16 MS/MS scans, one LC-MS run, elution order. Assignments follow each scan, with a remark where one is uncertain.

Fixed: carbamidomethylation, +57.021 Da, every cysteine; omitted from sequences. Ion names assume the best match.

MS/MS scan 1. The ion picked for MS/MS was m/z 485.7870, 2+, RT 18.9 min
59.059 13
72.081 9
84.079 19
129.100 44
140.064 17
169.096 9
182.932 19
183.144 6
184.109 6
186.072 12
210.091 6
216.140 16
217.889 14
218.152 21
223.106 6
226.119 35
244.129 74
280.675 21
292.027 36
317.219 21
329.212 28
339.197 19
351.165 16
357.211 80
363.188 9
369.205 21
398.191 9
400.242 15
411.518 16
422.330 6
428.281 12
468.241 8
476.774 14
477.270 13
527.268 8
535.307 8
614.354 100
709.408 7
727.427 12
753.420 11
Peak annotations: 72.081 is immonium V; 169.096 is internal PA; 218.152 is y2; 226.119 is b2-H2O; 244.129 is b2; 317.219 is y3; 329.212 is a3; 339.197 is b3-H2O; 357.211 is b3; 476.774 is parent-H2O(2+); 477.270 is parent-NH3(2+); 614.354 is y6; 727.427 is y7; 753.420 is b7
Best candidate: DKIPAEVAK
Est. probability: 0.85
Alternatives: another sequence or form, probability 0.15

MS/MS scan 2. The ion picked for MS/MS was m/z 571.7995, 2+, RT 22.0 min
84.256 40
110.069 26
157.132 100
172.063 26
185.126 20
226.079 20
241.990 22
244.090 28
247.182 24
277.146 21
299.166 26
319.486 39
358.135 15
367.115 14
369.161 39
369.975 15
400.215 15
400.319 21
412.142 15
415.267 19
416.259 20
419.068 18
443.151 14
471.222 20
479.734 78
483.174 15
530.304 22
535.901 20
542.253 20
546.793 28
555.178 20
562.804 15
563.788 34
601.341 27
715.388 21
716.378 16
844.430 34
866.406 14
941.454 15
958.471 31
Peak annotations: no ion series assigned
Best candidate: no confident match

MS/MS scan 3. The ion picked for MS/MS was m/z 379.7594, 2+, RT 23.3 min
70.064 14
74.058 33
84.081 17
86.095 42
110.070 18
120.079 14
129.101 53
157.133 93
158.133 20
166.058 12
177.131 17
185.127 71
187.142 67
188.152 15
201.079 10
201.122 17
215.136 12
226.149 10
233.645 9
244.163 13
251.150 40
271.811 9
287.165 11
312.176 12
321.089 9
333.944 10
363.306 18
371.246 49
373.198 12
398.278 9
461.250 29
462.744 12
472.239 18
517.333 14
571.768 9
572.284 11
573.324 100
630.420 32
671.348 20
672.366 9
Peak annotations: 84.081 is immonium K-NH3; 86.095 is immonium L/I; 129.101 is y1-H2O; 371.246 is parent-NH3(2+); 398.278 is b4; 517.333 is y5; 630.420 is y6
Best candidate: KLGVTIK
Est. probability: 0.90

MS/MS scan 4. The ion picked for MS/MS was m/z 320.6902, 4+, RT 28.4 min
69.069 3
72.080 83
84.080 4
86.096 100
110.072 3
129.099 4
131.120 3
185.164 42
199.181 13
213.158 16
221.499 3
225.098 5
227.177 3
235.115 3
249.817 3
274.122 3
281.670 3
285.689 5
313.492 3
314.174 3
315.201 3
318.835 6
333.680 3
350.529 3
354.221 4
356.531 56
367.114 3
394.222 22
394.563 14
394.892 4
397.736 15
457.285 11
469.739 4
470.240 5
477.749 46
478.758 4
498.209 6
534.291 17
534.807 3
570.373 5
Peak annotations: 72.080 is immonium V; 84.080 is immonium K-NH3; 86.096 is immonium L/I; 110.072 is immonium H; 185.164 is a2; 199.181 is internal IL-CO; 213.158 is b2; 225.098 is internal SH; 227.177 is internal IL; 274.122 is internal LC; 285.689 is y5(2+); 318.835 is y8(3+); 354.221 is y6(2+); 356.531 is y9(3+); 394.222 is y10(3+); 397.736 is y7(2+); 457.285 is y4; 477.749 is y8(2+); 498.209 is internal LCSH; 534.291 is y9(2+); 570.373 is y5
Best candidate: VILCSHLGRPK
Est. probability: 0.99

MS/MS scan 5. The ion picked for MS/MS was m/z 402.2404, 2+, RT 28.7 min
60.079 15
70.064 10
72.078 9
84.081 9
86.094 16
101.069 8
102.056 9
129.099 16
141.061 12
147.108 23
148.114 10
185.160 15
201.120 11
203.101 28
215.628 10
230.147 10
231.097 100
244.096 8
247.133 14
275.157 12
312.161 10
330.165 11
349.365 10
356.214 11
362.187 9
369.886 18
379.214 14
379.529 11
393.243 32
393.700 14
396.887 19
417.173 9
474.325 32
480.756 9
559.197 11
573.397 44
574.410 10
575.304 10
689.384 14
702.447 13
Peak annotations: no ion series assigned
Best candidate: unknown

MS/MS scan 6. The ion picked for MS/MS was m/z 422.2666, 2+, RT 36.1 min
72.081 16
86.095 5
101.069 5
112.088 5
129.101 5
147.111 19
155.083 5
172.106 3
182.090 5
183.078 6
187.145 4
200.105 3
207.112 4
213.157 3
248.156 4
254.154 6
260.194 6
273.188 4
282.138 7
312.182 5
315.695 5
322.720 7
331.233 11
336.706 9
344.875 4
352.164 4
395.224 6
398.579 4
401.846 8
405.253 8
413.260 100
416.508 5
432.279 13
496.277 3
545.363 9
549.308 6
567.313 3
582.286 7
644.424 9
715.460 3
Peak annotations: 72.081 is immonium V; 86.095 is immonium L/I; 101.069 is a1; 129.101 is y1-H2O; 147.111 is y1; 172.106 is a2; 182.090 is b2-H2O; 183.078 is b2-NH3; 200.105 is b2; 213.157 is internal VL; 260.194 is y2; 273.188 is y5(2+); 282.138 is b3-NH3; 322.720 is y6(2+); 331.233 is y3; 395.224 is b4-NH3; 413.260 is parent-H2O(2+); 432.279 is y4; 496.277 is b5-NH3; 545.363 is y5; 567.313 is b6-NH3; 644.424 is y6; 715.460 is y7
Best candidate: QAVLTAIK
Est. probability: 0.99

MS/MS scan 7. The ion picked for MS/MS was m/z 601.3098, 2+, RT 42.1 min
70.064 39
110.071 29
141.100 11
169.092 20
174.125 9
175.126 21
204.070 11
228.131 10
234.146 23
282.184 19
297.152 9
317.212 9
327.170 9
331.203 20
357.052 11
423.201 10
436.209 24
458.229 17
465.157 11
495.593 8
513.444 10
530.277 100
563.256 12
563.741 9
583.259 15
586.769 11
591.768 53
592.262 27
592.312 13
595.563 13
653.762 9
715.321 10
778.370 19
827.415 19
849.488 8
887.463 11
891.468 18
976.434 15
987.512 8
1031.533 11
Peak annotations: 70.064 is immonium P; 234.146 is y2; 282.184 is internal PAL; 530.277 is y10(2+); 592.312 is parent-H2O(2+); 778.370 is y7; 891.468 is y8
Best candidate: AAPALAACIESK
Est. probability: 0.90

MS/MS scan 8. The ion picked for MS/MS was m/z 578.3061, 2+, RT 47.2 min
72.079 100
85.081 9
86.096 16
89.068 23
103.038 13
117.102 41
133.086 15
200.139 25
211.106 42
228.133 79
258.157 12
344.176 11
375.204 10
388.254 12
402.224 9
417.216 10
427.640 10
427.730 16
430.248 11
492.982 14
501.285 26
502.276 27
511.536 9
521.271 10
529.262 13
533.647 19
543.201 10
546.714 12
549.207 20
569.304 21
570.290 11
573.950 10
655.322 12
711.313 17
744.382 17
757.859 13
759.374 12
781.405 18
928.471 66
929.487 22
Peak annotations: 72.079 is immonium V; 86.096 is immonium L/I; 200.139 is a2; 211.106 is b2-NH3; 228.133 is b2; 375.204 is b3; 388.254 is y3; 569.304 is parent-H2O(2+); 781.405 is y6; 928.471 is y7
Best candidate: VQFTEYIQK
Est. probability: 0.90

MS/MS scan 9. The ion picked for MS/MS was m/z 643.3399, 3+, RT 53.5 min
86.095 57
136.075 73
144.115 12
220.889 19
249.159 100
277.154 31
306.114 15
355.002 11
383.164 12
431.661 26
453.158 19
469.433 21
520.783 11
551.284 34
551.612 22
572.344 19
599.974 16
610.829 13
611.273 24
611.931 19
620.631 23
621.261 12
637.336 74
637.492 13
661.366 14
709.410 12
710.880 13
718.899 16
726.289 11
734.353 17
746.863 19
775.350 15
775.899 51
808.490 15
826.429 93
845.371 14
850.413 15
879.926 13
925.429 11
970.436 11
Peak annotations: no ion series assigned
Best candidate: no reliable match

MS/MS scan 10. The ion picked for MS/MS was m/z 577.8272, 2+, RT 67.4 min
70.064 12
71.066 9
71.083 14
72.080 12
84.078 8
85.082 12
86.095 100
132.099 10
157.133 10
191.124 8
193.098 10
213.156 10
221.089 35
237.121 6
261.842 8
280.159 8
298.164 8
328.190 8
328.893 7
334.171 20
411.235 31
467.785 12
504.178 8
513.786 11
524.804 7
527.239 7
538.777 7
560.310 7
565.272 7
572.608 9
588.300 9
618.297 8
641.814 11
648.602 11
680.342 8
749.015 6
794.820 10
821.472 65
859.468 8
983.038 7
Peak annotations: 70.064 is immonium P; 84.078 is immonium K-NH3; 86.095 is immonium L/I; 193.098 is a2; 221.089 is b2; 334.171 is b3; 411.235 is y7(2+); 467.785 is y8(2+); 821.472 is y7
Best candidate: GYIPLSTYLK
Est. probability: 0.60
Alternatives: another sequence or form, probability 0.40

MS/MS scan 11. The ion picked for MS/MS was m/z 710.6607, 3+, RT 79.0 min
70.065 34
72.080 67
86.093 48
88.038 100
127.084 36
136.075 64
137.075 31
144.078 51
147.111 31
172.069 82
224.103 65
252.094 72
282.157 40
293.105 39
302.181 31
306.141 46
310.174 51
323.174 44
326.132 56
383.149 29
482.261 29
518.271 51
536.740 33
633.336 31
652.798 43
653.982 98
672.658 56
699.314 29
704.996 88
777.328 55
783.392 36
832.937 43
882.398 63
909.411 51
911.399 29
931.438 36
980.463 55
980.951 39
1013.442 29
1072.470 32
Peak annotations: 70.065 is immonium P; 72.080 is immonium V; 88.038 is immonium D; 136.075 is immonium Y; 144.078 is a2; 147.111 is y1; 172.069 is b2; 252.094 is b3-NH3; 310.174 is y2; 518.271 is y4; 536.740 is y8(2+); 704.996 is parent-NH3(3+); 909.411 is y7; 931.438 is y15(2+); 1072.470 is y8
Best candidate: NGPVEVDFTVYEDFAHYK
Est. probability: 0.90

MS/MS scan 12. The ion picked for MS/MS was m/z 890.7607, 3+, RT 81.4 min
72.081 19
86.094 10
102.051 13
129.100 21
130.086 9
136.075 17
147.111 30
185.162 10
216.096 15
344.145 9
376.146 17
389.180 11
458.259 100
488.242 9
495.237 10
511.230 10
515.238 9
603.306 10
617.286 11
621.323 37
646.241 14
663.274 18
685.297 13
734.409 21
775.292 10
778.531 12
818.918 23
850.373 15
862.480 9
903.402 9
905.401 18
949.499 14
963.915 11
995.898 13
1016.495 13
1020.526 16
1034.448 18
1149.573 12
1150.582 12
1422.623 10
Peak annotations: 72.081 is immonium V; 86.094 is immonium L/I; 130.086 is y1-NH3; 136.075 is immonium Y; 147.111 is y1; 216.096 is internal TN; 389.180 is internal PSFG; 458.259 is y4; 603.306 is y5-H2O; 621.323 is y5; 646.241 is b6-NH3; 663.274 is b6; 734.409 is y6; 775.292 is b7-NH3; 818.918 is y15(2+); 905.401 is b8; 1016.495 is b19-H2O(2+); 1034.448 is b9; 1422.623 is b13
Best candidate: GDQTNFEIEPSFGVEASKLYPDVK
Est. probability: 0.90

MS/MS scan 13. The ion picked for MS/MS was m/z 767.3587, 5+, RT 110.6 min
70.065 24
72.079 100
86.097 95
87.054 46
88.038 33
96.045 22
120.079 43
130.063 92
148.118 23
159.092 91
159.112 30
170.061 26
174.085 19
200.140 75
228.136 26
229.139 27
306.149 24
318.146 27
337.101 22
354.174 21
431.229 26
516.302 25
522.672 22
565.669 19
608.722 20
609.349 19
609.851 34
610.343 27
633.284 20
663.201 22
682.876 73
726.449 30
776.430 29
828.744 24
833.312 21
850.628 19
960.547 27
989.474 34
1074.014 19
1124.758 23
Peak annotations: no ion series assigned
Best candidate: unassigned

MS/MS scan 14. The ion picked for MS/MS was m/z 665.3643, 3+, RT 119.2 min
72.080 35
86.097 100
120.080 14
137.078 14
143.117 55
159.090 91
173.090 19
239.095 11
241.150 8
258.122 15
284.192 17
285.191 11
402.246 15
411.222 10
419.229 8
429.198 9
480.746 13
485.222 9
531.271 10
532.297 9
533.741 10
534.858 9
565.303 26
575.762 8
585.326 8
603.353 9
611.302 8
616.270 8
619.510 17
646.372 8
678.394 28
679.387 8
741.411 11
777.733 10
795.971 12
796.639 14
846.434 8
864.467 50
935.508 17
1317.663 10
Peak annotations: 72.080 is immonium V; 86.097 is immonium L/I; 120.080 is immonium F; 143.117 is a2; 159.090 is immonium W; 173.090 is internal TA; 258.122 is internal AW; 284.192 is b3; 402.246 is y3; 429.198 is internal ALDE; 565.303 is y4; 603.353 is b6; 678.394 is y5; 864.467 is y6; 935.508 is y7
Best candidate: GIIFTALDEVAWLYNIR
Est. probability: 0.90

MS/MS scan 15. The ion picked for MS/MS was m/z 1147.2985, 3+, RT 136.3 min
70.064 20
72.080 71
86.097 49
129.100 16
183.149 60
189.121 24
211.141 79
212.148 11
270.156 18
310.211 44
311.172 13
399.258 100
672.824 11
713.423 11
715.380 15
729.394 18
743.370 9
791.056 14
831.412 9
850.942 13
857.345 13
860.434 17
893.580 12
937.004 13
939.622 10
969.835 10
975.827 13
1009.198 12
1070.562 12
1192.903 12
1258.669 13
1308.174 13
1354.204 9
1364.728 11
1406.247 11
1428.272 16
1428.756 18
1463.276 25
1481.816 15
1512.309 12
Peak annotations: 70.064 is immonium P; 72.080 is immonium V; 86.097 is immonium L/I; 189.121 is y2; 399.258 is y4; 713.423 is y7; 729.394 is b14(2+); 743.370 is b8-NH3; 850.942 is b17-H2O(2+); 1428.272 is b28(2+); 1463.276 is b29-NH3(2+); 1512.309 is b30-H2O(2+)
Best candidate: KSTTGDGLEWGVLLGFGPGLTVETVVLQSVPIVA
Est. probability: 0.60
Alternatives: another sequence or form, probability 0.40

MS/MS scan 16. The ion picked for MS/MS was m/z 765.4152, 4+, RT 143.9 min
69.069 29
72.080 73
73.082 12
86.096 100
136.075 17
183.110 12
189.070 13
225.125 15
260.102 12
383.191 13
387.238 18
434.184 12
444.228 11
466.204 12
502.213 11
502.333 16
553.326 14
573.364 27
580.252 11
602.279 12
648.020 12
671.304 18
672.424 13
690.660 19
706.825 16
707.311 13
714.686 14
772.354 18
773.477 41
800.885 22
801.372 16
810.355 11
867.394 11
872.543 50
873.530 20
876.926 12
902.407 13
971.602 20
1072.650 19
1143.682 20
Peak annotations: 72.080 is immonium V; 73.082 is immonium V M+1; 86.096 is immonium L/I; 136.075 is immonium Y; 189.070 is internal GM; 387.238 is y7(2+); 502.333 is y4; 573.364 is y5; 580.252 is b9(2+); 671.304 is b11-H2O(2+); 672.424 is y6; 706.825 is b12-H2O(2+); 707.311 is b12-NH3(2+); 772.354 is b13(2+); 773.477 is y7; 800.885 is b14(2+); 872.543 is y8; 971.602 is y9; 1072.650 is y10; 1143.682 is y11
Best candidate: YMQQHNEVELSALGMAIATVVTVAEILK
Est. probability: 0.90

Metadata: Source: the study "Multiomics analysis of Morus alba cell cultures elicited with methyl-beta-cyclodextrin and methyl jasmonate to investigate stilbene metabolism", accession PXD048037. Source species: Morus alba. Morus alba cell suspension cultures were elicited with methyl-beta-cyclodextrin plus methyl jasmonate to study stilbene biosynthesis. Elicited and control cultures were sampled over a time course, and label-free proteomics was run at 24, 48 and 72 hours alongside RNA-seq used to reannotate the genome. Cleavage enzyme: trypsin. Instrument and fragmentation method: 6550 iFunnel Q-TOF LC/MS, CID.